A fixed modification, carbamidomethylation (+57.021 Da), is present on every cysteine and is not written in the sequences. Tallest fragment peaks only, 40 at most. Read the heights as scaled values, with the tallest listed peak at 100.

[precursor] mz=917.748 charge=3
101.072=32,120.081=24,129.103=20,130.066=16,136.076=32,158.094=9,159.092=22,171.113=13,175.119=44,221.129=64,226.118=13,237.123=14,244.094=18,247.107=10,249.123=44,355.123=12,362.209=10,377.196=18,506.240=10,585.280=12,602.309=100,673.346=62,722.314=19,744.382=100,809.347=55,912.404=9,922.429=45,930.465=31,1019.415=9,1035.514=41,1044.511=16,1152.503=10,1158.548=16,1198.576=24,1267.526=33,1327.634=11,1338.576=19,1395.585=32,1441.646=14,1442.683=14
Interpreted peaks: 175.119 (y1), 377.196 (y3), 602.309 (y5), 673.346 (y6), 744.382 (y7), 930.465 (y8), 1044.511 (y9), 1158.548 (y10), 249.123 (b2), 362.209 (b3), 1152.503 (b9), 1267.526 (b10), 1338.576 (b11), 1395.585 (b12), 158.094 (y1-NH3), 585.280 (y5-NH3), 221.129 (a2), 226.118 (internal PQ), 244.094 (internal DAG), 101.072 (Q immonium), 120.081 (F immonium), 159.092 (W immonium)
Leading candidate: TFICSEREEDAGPTNNWAAPQAMR
Chance of being right: 0.99
Modifications: only the fixed ones
Molecular formula: C115H175N35O40S2
Calculated monoisotopic mass: 2750.2177 Da
Bond coverage: 14 of 23
Residues the ladder does not order: T1-F2, C4-E9, P13-T14, P20-Q21, A22-M23

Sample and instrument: The sample was prepared from Bordetella bronchiseptica. Sample conditions: material: cells; medium: Stainer-Scholte medium. Proteolytic enzyme: trypsin. These spectra were measured on Q Exactive.